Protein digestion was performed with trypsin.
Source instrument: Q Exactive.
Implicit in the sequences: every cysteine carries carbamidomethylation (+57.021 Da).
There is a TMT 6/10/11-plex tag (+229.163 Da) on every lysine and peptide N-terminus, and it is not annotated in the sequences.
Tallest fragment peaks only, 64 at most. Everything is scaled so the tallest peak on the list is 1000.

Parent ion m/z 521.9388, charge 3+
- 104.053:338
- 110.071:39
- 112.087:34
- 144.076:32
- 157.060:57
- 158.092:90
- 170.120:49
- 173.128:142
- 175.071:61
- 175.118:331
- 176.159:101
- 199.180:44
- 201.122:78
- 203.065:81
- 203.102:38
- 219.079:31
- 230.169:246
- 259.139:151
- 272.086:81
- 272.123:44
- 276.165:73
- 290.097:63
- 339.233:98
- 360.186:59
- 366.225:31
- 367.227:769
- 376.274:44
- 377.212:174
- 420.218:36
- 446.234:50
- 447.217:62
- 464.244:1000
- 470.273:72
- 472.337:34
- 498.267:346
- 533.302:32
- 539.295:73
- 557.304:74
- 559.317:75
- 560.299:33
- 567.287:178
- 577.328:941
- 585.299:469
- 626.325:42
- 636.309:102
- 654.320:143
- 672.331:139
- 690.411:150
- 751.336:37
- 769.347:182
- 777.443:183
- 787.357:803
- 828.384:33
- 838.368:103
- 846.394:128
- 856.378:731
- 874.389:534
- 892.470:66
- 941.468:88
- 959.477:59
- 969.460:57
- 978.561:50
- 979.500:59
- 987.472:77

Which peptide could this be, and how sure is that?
{"HMSSDSLLSTTR": "secure"}

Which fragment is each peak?
104.053 -> M immonium; 110.071 -> H immonium; 112.087 -> R-NH3 immonium; 157.060 -> int SS-H2O; 158.092 -> y1-NH3; 173.128 -> int SL-CO; 175.071 -> int SS; 175.118 -> y1; 201.122 -> int SL; 203.065 -> int SD; 203.102 -> int TT; 219.079 -> int MS; 230.169 -> whole tag; 259.139 -> y2-NH3; 272.086 -> int SSD-H2O; 276.165 -> y2; 290.097 -> int SSD; 339.233 -> a1; 360.186 -> y3-NH3; 367.227 -> b1; 377.212 -> y3; 446.234 -> y4-H2O; 447.217 -> y4-NH3; 464.244 -> y4; 470.273 -> a2; 498.267 -> b2; 557.304 -> a3; 559.317 -> y5-H2O; 560.299 -> y5-NH3; 567.287 -> b3-H2O; 577.328 -> y5; 585.299 -> b3; 654.320 -> b4-H2O; 672.331 -> b4; 690.411 -> y6; 769.347 -> b5-H2O; 777.443 -> y7; 787.357 -> b5; 846.394 -> a6; 856.378 -> b6-H2O; 874.389 -> b6; 892.470 -> y8; 959.477 -> a7; 969.460 -> b7-H2O; 979.500 -> y9; 987.472 -> b7

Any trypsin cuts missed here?
No missed cleavages.

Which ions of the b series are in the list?
b1, b2, b3, b4, b5, b6 and b7.

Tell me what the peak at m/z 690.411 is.
m/z 690.411 corresponds to y6, i.e. the last 6 residues (LLSTTR), charge 1+.

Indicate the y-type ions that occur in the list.
y1, y2, y3, y4, y5, y6, y7, y8 and y9.